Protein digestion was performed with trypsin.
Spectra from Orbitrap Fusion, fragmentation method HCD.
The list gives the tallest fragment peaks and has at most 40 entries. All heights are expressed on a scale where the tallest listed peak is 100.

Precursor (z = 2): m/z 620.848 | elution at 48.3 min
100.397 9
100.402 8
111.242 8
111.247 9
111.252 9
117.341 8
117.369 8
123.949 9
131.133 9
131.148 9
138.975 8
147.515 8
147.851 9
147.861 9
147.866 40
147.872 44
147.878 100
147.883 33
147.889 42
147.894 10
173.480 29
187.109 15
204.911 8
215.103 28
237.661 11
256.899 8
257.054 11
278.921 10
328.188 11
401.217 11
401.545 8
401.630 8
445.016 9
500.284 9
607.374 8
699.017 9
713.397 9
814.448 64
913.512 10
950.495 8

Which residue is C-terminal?
Arginine [R].

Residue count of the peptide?
11 residues in total.

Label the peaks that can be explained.
y3 +PER = 401.217, y4 +V = 500.284, y6 +NV = 713.397, y7 +T = 814.448, y8 +V = 913.512, b2 +DV = 215.103, b3 +L = 328.188, a2 = 187.109

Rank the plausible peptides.
DVLVTNVVPER - 99%